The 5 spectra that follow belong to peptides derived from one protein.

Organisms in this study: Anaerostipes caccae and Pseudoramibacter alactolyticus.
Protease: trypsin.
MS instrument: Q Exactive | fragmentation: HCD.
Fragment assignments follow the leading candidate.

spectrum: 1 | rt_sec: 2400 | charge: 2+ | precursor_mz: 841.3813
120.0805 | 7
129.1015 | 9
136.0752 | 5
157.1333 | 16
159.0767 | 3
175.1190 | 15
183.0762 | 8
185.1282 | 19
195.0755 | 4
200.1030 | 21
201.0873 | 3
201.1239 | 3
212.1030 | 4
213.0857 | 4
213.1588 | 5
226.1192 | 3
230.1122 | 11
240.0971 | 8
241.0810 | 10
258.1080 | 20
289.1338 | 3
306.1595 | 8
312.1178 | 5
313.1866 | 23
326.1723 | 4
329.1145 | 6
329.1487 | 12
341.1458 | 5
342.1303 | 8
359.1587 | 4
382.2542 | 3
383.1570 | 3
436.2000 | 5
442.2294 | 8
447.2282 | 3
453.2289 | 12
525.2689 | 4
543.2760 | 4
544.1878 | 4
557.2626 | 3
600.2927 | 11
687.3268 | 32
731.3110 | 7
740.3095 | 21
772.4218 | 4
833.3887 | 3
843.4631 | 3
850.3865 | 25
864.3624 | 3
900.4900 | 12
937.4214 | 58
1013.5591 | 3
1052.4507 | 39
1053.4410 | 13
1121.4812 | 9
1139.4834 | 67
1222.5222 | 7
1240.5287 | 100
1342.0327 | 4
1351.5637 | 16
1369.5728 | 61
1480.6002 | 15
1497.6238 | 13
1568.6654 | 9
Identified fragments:
175.1190 → y(1)+
306.1595 → y(2)+
453.2289 → y(3)+
600.2927 → y(4)+
687.3268 → y(5)+
850.3865 → y(6)+
937.4214 → y(7)+
1052.4507 → y(8)+
1139.4834 → y(9)+
1240.5287 → y(10)+
1369.5728 → y(11)+
1497.6238 → y(12)+
1568.6654 → y(13)+
185.1282 → b(2)+
313.1866 → b(3)+
442.2294 → b(4)+
543.2760 → b(5)+
289.1338 → y(2)-NH3+
436.2000 → y(3)-NH3+
1222.5222 → y(10)-H2O+
1351.5637 → y(11)-H2O+
1480.6002 → y(12)-NH3+
740.3095 → y(12)-H2O++
525.2689 → b(5)-H2O+
157.1333 → a(2)+
200.1030 → internal-AQ
230.1122 → internal-QE-CO
240.0971 → internal-QE-H2O
258.1080 → internal-QE
341.1458 → internal-QET-H2O
359.1587 → internal-QET
120.0805 → immonium F
136.0752 → immonium Y
Peptide: IAQETSDSYSFFMR (0.99)

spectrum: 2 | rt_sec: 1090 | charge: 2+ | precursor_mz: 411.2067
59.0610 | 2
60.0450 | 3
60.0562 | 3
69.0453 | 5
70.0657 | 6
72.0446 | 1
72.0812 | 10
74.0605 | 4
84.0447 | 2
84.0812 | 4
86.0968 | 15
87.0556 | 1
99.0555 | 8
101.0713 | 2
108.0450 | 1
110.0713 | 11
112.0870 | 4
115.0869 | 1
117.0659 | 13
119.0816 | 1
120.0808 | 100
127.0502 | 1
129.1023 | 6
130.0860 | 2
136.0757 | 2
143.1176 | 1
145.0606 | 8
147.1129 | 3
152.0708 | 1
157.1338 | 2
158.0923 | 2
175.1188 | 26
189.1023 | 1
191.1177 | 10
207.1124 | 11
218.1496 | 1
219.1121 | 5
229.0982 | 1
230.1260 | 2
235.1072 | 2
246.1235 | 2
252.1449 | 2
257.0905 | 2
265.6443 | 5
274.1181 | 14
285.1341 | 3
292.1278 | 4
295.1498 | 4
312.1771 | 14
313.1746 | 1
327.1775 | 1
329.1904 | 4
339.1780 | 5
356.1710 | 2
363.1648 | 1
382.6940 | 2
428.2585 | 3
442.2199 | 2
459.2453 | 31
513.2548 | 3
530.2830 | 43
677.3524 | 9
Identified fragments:
175.1188 → y(1)+
312.1771 → y(2)+
459.2453 → y(3)+
530.2830 → y(4)+
265.6443 → y(4)++
677.3524 → y(5)+
339.1780 → y(5)++
382.6940 → y(6)++
145.0606 → b(2)+
292.1278 → b(3)+
363.1648 → b(4)+
158.0923 → y(1)-NH3+
295.1498 → y(2)-NH3+
442.2199 → y(3)-NH3+
513.2548 → y(4)-NH3+
127.0502 → b(2)-H2O+
274.1181 → b(3)-H2O+
117.0659 → a(2)+
191.1177 → internal-FA-CO
207.1124 → internal-SF-CO
219.1121 → internal-FA
235.1072 → internal-SF
285.1341 → internal-FH
356.1710 → internal-AFH
60.0450 → immonium S
110.0713 → immonium H
112.0870 → immonium R-NH3
120.0808 → immonium F
Peptide: GSFAFHR (0.99)

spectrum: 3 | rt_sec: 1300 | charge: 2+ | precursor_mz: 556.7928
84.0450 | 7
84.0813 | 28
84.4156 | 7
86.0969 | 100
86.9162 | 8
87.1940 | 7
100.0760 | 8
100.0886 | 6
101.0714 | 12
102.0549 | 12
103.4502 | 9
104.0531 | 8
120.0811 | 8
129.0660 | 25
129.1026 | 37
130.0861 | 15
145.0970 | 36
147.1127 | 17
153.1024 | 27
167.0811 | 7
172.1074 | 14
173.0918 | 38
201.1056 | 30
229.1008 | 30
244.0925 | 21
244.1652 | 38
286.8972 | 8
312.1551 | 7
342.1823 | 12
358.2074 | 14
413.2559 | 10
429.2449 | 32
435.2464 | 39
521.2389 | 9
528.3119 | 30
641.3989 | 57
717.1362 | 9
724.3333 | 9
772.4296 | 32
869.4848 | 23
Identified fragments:
147.1127 → y(1)+
244.1652 → y(2)+
358.2074 → y(3)+
429.2449 → y(4)+
528.3119 → y(5)+
641.3989 → y(6)+
772.4296 → y(7)+
869.4848 → y(8)+
435.2464 → y(8)++
129.0660 → b(2)+
244.0925 → b(3)+
129.1026 → y(1)-H2O+
130.0861 → y(1)-NH3+
101.0714 → a(2)+
201.1056 → internal-PM-CO
229.1008 → internal-PM
342.1823 → internal-PML
84.0813 → immonium K-NH3
86.0969 → immonium L/I
104.0531 → immonium M
Peptide: AGDPMLVANPK (0.99)

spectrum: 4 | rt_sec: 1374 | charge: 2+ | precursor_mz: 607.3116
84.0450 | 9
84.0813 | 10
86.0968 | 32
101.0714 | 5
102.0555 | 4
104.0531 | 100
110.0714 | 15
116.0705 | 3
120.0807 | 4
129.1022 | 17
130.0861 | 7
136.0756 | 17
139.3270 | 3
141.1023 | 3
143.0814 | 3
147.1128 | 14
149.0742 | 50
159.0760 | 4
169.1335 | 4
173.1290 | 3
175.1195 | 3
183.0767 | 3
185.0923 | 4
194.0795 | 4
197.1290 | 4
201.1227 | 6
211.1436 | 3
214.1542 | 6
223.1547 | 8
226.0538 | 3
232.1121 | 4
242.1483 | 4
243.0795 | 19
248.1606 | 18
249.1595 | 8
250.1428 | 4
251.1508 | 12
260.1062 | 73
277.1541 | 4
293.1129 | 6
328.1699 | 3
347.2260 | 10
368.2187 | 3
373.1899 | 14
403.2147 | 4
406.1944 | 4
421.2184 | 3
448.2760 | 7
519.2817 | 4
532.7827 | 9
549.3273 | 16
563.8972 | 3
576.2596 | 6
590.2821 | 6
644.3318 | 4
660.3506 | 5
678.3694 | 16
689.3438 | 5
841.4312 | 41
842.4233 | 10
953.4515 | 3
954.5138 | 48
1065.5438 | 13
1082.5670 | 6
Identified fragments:
147.1128 → y(1)+
248.1606 → y(2)+
347.2260 → y(3)+
448.2760 → y(4)+
549.3273 → y(5)+
678.3694 → y(6)+
841.4312 → y(7)+
421.2184 → y(7)++
954.5138 → y(8)+
1082.5670 → y(9)+
260.1062 → b(2)+
373.1899 → b(3)+
129.1022 → y(1)-H2O+
130.0861 → y(1)-NH3+
660.3506 → y(6)-H2O+
1065.5438 → y(9)-NH3+
532.7827 → y(9)-H2O++
243.0795 → b(2)-NH3+
232.1121 → a(2)+
173.1290 → internal-TV-CO
201.1227 → internal-TV
214.1542 → internal-QL-CO
242.1483 → internal-QL
249.1595 → internal-LY-CO
277.1541 → internal-LY
293.1129 → internal-YE
406.1944 → internal-LYE
84.0450 → immonium E-H2O
84.0813 → immonium K-NH3
86.0968 → immonium L/I
101.0714 → immonium Q
102.0555 → immonium E
104.0531 → immonium M
136.0756 → immonium Y
Peptide: MQLYETTVTK (0.99)

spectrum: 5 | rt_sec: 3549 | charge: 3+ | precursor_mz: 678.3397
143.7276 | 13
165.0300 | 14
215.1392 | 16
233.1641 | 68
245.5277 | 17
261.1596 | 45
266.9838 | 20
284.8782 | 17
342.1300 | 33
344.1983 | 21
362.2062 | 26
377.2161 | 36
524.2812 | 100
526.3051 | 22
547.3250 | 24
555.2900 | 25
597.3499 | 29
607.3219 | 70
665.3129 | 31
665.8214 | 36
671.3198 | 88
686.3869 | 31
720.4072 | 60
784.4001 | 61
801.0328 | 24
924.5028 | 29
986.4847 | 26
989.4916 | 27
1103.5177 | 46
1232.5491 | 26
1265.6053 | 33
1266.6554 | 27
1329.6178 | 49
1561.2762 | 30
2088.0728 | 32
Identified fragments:
377.2161 → y(3)+
524.2812 → y(4)+
671.3198 → y(5)+
784.4001 → y(6)+
1103.5177 → y(9)+
1232.5491 → y(10)+
1329.6178 → y(11)+
665.3129 → y(11)++
261.1596 → b(2)+
362.2062 → b(3)+
607.3219 → y(5)-CH4SO+
720.4072 → y(6)-CH4SO+
344.1983 → b(3)-H2O+
686.3869 → b(7)-H2O+
233.1641 → a(2)+
215.1392 → internal-TI
342.1300 → internal-PED
Peptide: IFTIASAPEDGFLM(ox)FTTR (0.99)

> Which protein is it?
Oxidoreductase NAD-binding domain protein (HMP0721_1770, E6MID5, Pseudoramibacter alactolyticus).

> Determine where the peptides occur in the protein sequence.
MQLYETTVTK (1-10), IAQETSDSYSFFMR (11-24), IFTIASAPEDGFLMFTTR (55-72), AGDPMLVANPK (90-100), GSFAFHR (101-107).

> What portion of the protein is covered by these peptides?
Of 231 residues, they cover 60 (26%).